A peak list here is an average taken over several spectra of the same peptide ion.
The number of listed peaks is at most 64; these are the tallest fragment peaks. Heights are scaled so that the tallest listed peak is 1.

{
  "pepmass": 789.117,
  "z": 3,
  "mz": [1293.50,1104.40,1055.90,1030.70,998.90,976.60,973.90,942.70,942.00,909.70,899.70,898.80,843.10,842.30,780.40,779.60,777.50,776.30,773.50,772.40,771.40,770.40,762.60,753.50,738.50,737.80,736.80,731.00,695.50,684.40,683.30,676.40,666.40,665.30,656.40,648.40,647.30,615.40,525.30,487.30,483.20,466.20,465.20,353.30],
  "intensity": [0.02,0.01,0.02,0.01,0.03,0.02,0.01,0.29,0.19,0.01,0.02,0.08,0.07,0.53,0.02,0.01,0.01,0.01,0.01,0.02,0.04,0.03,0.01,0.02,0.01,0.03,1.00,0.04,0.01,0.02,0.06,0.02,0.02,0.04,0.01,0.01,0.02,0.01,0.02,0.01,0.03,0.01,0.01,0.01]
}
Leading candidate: SAPNISLPPVTVHPGQALQLGLR
Assignment confidence: fairly confident, 90%
Runners-up: none close
PTMs: none
Elemental formula: C106H177N31O30
Monoisotopic mass: 2364.3278 Da
Bond coverage: 6 of 22
Peaks accounted for:
ion	m/z
b(5)	483.20
b(7)-H2O	665.30
b(7)-H2O iso1	666.40
b(7)	683.30
b(7) iso1	684.40
y(21)³⁺	736.80
y(7)	770.40
y(16)²⁺	842.30
y(17)²⁺	898.80
y(18)²⁺	942.00
y(19)²⁺	998.90

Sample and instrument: The sample material stems from Rattus norvegicus. Fragmented using CID. Expect fragment mass errors of up to 0.5 m/z.